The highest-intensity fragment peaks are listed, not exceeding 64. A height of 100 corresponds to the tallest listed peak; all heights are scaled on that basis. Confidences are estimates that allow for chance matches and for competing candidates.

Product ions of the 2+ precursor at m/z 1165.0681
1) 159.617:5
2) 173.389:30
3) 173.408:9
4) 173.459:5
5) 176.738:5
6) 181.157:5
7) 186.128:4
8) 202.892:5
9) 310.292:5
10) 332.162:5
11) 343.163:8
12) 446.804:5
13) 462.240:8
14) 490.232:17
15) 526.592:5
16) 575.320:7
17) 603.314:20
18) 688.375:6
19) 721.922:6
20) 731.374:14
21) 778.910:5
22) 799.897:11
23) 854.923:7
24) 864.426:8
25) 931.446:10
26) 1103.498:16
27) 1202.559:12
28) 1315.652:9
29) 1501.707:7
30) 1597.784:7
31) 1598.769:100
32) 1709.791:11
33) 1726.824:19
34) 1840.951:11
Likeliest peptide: DGVAFIQPGEIVGDGADEAQ(deam)AIR [0.80] or anything else [0.20]
Peak assignments:
- 1598.769: y16
- 603.314: b6
- 1726.824: y17
- 490.232: b5
- 1103.498: y11
- 731.374: b7
- 1202.559: y12
- 799.897: y16^2
- 1709.791: y17-NH3
- 931.446: y9
- 1315.652: y13
- 343.163: b4
- 575.320: a6
- 854.923: y17-H2O^2
- 1501.707: y15
- 688.375: y6

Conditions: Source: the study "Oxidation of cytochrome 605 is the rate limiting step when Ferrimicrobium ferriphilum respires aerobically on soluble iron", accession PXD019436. The sample comes from Ferrimicrobium acidiphilum DSM 19497. Recorded for this sample: run type: fraction series; strain: DSM 19497; material: cells; fraction: basic reverse phase fraction 06. The protease here was trypsin. The instrument was Orbitrap Fusion, and the fragmentation method was HCD.